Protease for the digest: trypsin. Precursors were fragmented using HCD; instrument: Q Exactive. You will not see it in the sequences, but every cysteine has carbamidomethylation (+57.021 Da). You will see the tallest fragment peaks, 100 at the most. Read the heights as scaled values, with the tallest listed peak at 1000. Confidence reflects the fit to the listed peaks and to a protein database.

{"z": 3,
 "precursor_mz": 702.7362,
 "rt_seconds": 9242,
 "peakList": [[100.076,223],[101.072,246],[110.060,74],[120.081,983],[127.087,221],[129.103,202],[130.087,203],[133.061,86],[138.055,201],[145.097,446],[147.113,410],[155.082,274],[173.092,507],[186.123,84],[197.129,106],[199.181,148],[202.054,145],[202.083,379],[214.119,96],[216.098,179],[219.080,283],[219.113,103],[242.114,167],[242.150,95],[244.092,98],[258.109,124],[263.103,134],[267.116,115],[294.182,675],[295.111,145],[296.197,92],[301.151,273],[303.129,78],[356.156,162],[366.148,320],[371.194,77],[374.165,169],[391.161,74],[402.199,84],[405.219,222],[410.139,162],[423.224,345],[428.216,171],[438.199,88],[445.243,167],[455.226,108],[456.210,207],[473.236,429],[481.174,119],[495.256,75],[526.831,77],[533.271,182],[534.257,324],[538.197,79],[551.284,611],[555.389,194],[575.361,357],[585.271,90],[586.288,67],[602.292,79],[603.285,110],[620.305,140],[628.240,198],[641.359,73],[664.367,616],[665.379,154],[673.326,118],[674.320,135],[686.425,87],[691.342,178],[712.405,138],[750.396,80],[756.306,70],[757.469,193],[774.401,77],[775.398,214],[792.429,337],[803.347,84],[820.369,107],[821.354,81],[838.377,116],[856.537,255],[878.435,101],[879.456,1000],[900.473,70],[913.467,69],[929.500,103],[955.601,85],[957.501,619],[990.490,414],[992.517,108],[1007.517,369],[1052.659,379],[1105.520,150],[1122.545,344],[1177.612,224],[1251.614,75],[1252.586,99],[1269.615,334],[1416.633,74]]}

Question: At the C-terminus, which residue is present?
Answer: K = lysine.

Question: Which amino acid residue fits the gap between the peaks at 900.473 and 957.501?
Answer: The match is glycine (G): gap 57.028, residue mass 57.021.

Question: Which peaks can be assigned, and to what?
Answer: y1 at 147.113; y5 at 555.389; y6 at 686.425; y7 at 757.469; y8 at 856.537; y9 at 955.601; y10 at 1052.659; y10(2+) at 526.831; y11(2+) at 575.361; b5 at 641.359; b6 at 712.405; b8 at 900.473; b9 at 957.501; y1-H2O at 129.103; y1-NH3 at 130.087; b2-NH3(2+) at 127.087; a9 at 929.500

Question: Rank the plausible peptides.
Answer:
* IREELASTGPPVVAMPVVIK, probability 0.99
Likely co-fragmented peptide: ATSNVFAM(ox)FDQSQIQEFK [z=3] - b2 at 173.092; y2 at 294.182; b4 at 374.165; y3 at 423.224; b5 at 473.236; y4 at 551.284; b6 at 620.305; y5 at 664.367; b7 at 691.342; y6 at 792.429; b8 at 838.377; y7 at 879.456; y8 at 1007.517; y9 at 1122.545; y10 at 1269.615